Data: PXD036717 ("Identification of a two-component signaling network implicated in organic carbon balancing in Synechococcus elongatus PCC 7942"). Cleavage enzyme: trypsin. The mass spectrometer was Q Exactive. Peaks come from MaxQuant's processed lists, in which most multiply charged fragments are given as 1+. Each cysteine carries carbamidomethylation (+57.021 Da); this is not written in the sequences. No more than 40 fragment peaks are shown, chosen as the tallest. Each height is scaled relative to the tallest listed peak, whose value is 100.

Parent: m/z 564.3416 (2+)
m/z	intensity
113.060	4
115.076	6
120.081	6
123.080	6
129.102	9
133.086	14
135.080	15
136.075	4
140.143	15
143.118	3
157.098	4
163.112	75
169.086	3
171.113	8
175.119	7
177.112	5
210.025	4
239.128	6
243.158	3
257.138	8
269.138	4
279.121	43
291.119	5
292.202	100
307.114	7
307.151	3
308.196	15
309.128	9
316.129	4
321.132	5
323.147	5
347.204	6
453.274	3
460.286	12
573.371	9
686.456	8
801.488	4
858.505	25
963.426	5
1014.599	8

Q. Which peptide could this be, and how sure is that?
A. LGVGDLILTAR
Chance of being right: 99%

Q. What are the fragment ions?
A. a2 143.118 | b2 171.113 | y1 175.119 | y3 347.204 | y4 460.286 | y5 573.371 | y6 686.456 | y7 801.488 | y8 858.505 | y10 1014.599

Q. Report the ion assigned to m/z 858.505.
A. mz=858.505; ion=y8; description=the last 8 residues (GDLILTAR), charge 1+

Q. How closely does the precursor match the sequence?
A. Theoretical m/z 564.3428; mass error -2.1 ppm.

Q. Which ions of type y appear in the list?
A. y1, y3, y4, y5, y6, y7, y8 and y10.

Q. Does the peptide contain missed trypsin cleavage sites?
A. No site was missed.